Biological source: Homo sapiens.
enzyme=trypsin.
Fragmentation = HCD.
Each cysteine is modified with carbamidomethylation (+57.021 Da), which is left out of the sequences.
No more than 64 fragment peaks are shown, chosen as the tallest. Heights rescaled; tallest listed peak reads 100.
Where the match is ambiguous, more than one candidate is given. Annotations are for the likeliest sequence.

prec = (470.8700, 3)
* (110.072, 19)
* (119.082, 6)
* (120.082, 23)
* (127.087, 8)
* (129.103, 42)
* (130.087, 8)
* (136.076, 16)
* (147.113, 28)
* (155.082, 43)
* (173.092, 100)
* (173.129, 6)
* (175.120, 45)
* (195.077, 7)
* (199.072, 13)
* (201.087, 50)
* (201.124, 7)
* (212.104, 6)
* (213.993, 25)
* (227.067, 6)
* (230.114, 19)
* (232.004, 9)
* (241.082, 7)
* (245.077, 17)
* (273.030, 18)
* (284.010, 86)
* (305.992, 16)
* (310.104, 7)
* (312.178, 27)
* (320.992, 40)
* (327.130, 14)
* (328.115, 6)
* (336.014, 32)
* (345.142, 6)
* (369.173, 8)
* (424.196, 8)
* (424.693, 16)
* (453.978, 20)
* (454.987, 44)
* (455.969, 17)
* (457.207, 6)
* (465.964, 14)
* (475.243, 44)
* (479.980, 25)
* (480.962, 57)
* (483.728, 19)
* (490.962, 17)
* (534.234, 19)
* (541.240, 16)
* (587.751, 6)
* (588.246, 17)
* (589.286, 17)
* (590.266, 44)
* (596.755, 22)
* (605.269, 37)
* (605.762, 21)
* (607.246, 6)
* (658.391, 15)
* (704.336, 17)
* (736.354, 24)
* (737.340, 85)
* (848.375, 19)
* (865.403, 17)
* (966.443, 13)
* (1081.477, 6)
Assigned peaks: y1 175.12, y2 312.18, y3 475.24, y4 590.27, y5 737.34, y5 2+ 369.17, y6 865.40, y7 966.44, y7 2+ 483.73, y8 1081.48, y8 2+ 541.24, y9 2+ 605.76, b2 201.09, y6-NH3 848.38, y6-NH3 2+ 424.69, y9-H2O 2+ 596.76, a2 173.09, int. TQ-H2O 212.10, int. ED-H2O 227.07, int. TQ 230.11, int. ED 245.08, int. DTQ-H2O 327.13, int. DTQ 345.14, immonium H 110.07, immonium F 120.08, immonium Y 136.08
Shortlist:
* AEEDTQFN(+0.98)YHR (confident, 99%)
Modified residues: deamidation on N8
Theoretical neutral mass: 1409.5848 Da
Share of listed intensity explained: 46%
Bonds covered: 9 of 10
Protein match: Structural maintenance of chromosomes protein 1A (SMC1A, Q14683)
Position in protein: 178-188
Observed mass: 1409.588 Da